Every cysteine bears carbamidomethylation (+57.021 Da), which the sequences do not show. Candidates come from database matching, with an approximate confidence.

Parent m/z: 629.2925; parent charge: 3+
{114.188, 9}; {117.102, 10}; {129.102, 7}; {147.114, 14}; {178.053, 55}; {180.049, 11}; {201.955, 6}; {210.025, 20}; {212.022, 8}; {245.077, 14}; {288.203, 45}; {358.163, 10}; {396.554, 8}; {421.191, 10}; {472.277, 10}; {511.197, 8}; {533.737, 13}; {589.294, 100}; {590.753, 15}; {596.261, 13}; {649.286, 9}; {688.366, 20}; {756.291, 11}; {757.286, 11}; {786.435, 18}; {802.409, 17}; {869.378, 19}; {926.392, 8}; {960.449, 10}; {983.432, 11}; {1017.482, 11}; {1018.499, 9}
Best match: VQCHACIGGTNVGEDIR, firm
PTMs: only the fixed ones
Chemical formula: C75H124N26O27S2
Mass error: -0.7 ppm
Matched intensity: 58%
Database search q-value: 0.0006
Protein: Eukaryotic initiation factor 4A-III (EIF4A3, P38919)
Protein positions: 135-151
Neutral mass: 1884.856 Da
Specificity: one end was not made by the enzyme
Residues the ladder does not order: V1-A5, G13-D15, I16-R17
Labelled peaks:
* 245.077 = int(ED)
* 288.203 = y(2)+
* 358.163 = int(EDI)
* 533.737 = b(10)-H2O++
* 589.294 = y(5)+
* 590.753 = b(11)-H2O++
* 596.261 = b(5)+
* 649.286 = b(12)++
* 688.366 = y(6)+
* 756.291 = b(6)+
* 802.409 = y(7)+
* 869.378 = b(7)+
* 926.392 = b(8)+
* 983.432 = b(9)+
* 1017.482 = y(10)+

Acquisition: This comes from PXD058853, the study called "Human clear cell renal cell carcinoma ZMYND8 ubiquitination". The sample was obtained from Homo sapiens. The digestion used trypsin. The peptides were measured on LTQ Orbitrap Elite. The software merged each recognised isotope cluster into one peak at charge 1.